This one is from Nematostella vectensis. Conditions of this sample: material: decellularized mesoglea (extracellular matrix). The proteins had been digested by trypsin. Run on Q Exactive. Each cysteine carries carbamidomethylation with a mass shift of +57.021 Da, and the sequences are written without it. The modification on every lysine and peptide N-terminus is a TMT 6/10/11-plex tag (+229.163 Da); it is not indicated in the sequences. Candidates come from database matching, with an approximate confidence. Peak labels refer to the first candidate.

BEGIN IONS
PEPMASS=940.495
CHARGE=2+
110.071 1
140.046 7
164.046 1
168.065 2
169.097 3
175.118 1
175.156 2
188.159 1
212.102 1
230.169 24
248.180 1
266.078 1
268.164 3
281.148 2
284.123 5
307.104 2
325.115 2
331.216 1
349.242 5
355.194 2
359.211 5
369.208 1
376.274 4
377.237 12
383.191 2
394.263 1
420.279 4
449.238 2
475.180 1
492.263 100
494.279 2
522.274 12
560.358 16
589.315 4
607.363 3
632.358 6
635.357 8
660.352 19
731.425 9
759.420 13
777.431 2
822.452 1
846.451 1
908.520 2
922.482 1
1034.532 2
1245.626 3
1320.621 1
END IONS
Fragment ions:
- cleaved tag, 230.17
- a1, 331.22
- b1, 359.21
- y1, 376.27
- a2, 494.28
- b2, 522.27
- y3, 560.36
- a3, 607.36
- b3, 635.36
- y5, 822.45
- b5, 846.45
- y7, 1034.53
- y9, 1245.63
- b9, 1320.62
Assignment: EYIPNPDFDPSK
Conf.: near certain
PTMs: only the fixed ones
Intensity explained: 27%
Bonds covered: 7 of 11
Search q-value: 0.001